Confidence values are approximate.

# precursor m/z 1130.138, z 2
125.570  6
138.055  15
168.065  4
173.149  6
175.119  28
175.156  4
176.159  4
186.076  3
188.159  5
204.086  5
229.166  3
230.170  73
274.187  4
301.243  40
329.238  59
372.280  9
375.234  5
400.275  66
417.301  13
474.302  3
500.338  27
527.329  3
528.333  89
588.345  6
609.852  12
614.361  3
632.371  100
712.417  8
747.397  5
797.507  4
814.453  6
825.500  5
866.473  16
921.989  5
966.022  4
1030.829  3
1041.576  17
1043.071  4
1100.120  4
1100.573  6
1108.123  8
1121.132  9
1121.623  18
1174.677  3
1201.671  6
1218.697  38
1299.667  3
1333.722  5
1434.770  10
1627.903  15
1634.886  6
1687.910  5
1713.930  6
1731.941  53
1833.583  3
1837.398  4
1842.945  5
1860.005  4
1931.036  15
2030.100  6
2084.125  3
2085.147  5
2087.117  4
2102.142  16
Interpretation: [TMT6plex]-VAQPSITDNK[TMT6plex]DGTVTVR (99%)
Mods: a TMT 6/10/11-plex tag on the N-terminus and a TMT 6/10/11-plex tag on K10 | Formula: C91[13C]8H169N25[15N]2O32 | Theoretical neutral mass: 2258.2636 Da | Matched intensity: 84% | Bond coverage: 14 of 16 | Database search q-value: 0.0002 | Organism: Mus musculus | Measured neutral mass: 2258.261 Da
Explained peaks: y1 at 175.12, y2 at 274.19, y3 at 375.23, y4 at 474.30, y6 at 632.37, y7 at 747.40, y9 at 1218.70, y9++ at 609.85, y10 at 1333.72, y11 at 1434.77, y13 at 1634.89, y14 at 1731.94, y14++ at 866.47, y15 at 1860.01, y16 at 1931.04, y16++ at 966.02, b1 at 329.24, b2 at 400.28, b3 at 528.33, b5 at 712.42, b6 at 825.50, b8 at 1041.58, b11 at 1627.90, b11++ at 814.45, b16 at 2085.15, b16++ at 1043.07, y6-H2O at 614.36, y9-NH3 at 1201.67, y14-H2O at 1713.93, y15-NH3++ at 921.99, a1 at 301.24, a2 at 372.28, a3 at 500.34, a6 at 797.51, p-H2O++ at 1121.13, p-NH3++ at 1121.62, intact tag at 230.17

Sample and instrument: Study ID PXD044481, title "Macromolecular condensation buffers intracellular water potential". Source species: Mus musculus. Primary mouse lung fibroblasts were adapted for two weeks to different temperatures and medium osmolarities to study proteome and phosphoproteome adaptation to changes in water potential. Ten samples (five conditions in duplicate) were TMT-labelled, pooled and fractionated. Sample conditions: material: primary lung fibroblasts; tmt channels: control, hypoosmotic, hyperosmotic, low temperature, high temperature (duplicates) mixed in one run. Enzyme used for proteolysis: trypsin. Instrument used: Q Exactive. Fragmentation used: HCD.